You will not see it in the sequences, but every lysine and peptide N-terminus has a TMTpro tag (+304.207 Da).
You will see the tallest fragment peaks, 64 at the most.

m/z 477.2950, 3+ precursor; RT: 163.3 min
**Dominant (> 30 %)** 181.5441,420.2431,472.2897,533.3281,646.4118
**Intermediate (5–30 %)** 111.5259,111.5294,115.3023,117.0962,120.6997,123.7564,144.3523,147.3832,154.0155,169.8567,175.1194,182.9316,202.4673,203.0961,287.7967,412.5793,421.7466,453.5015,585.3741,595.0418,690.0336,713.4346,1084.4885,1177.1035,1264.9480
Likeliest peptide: DLLAQLPSLR, 0.99
Calculated mass: 1428.8625 Da
Intensity explained: 46%
Source protein: Trophoblast glycoprotein (Tpbg, Q9Z0L0)
Order taken from the database: P7-L9
Marked peaks: 175.1194 = y1; 420.2431 = b1; 472.2897 = y4; 533.3281 = b2; 585.3741 = y5; 646.4118 = b3; 713.4346 = y6

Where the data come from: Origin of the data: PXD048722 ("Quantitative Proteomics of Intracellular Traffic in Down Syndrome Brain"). Sample origin: Mus musculus. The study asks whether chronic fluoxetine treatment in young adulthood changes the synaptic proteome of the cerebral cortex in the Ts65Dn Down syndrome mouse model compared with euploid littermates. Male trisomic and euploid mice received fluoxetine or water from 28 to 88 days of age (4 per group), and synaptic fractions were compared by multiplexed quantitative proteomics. Sample conditions: strain: Ts65Dn x B6C3F1 offspring; material: cerebral cortex synaptic fraction; extract: Triton-insoluble synaptic fraction. Proteins were digested with trypsin. MS instrument: Orbitrap Fusion.